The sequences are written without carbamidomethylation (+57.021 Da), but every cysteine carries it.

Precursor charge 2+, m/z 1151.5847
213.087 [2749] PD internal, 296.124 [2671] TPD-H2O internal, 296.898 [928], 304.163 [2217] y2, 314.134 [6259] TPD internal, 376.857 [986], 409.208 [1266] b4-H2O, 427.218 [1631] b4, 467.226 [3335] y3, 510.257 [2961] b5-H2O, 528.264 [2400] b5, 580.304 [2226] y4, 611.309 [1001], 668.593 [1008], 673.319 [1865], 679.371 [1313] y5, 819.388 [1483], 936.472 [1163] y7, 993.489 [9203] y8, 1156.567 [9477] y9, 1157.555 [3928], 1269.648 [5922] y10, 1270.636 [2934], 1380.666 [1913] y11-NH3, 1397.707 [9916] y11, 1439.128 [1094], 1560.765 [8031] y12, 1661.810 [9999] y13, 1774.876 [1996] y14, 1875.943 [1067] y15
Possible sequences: {"LTPDTLTYQLYGQEVIYER": "99%"}
Modified residues: none; Elemental formula: C105H160N24O34; Theoretical neutral mass: 2301.1529 Da; Error: +0.9 ppm; Explained intensity: 85%; Bonds covered: 13 of 18; Protein: CTP synthase (pyrG, B1XMC5); Order not shown by the fragments: L1-D4, Q13-E14, E18-R19

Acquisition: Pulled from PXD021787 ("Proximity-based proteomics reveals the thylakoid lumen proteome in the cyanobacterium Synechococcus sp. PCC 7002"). The study covers Synechococcus sp. and Picosynechococcus sp. PCC 7002. Protein cleavage by trypsin. MS instrument: Q Exactive HF-X. Multiply charged fragments may be listed at their singly charged m/z, since the data were charge-deconvoluted.